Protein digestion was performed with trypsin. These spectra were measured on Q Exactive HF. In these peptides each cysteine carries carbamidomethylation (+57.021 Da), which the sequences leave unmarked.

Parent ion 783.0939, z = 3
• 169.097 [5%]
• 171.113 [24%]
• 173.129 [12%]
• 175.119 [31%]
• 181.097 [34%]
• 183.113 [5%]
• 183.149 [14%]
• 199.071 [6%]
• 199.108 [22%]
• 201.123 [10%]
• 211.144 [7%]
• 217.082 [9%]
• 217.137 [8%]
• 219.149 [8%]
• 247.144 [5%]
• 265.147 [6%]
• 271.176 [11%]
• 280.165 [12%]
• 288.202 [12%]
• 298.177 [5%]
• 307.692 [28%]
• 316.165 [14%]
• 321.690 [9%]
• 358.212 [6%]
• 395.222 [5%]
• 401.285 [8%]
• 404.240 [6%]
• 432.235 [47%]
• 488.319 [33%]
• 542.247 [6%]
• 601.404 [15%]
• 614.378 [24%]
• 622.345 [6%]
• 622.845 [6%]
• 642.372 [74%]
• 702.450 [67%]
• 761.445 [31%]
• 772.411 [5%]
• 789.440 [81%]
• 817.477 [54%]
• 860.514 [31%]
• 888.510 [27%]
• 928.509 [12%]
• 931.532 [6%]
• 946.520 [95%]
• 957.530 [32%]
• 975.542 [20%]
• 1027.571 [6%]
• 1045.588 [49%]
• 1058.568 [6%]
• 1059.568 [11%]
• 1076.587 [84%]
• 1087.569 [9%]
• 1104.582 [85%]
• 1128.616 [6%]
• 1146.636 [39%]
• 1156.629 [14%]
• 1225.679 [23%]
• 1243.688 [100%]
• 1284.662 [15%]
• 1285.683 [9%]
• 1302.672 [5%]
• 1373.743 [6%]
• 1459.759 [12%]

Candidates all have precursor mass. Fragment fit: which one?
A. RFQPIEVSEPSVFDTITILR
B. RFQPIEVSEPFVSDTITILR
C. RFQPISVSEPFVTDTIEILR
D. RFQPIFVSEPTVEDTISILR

Candidate D, RFQPIFVSEPTVEDTISILR. Matched b and y ions stand at 8 for A, 8 for B, 7 for C and 23 for D.

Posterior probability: 99%
Peak annotations: y(11) (1243.688); y(8) (946.520); b(9) (1104.582); a(9) (1076.587); b(6) (789.440); b(5) (642.372); y(6) (702.450); y(7) (817.477); y(9) (1045.588); b(3) (432.235); y(10) (1146.636); internal PT-H2O (181.097); y(4) (488.319); b(8)-H2O (957.530); a(6) (761.445); y(1) (175.119); a(7) (860.514); b(7) (888.510); a(5) (614.378); internal PT-CO (171.113); y(11)-H2O (1225.679); internal PT (199.108); b(8) (975.542); y(5) (601.404); b(11)-H2O (1284.662); internal PI-CO (183.149); y(8)-H2O (928.509); y(13) (1459.759); internal PTV-H2O (280.165); internal TV-CO (173.129); y(2) (288.202); y(2)-NH3 (271.176); internal TV (201.123); b(5)^2 (321.690); internal SE (217.082); y(3) (401.285); internal FV-CO (219.149); internal PI (211.144); internal SE-H2O (199.071); y(10)-H2O (1128.616); b(4)^2 (265.147); y(11)^2 isotope (622.845); y(11)^2 (622.345); y(9)-H2O (1027.571); a(3) (404.240); internal PIF (358.212); internal PTVED (542.247); b(6)-NH3 (772.411); internal PTV (298.177); b(6)^2 (395.222); b(11) (1302.672); internal FV (247.144); internal TV-H2O (183.113)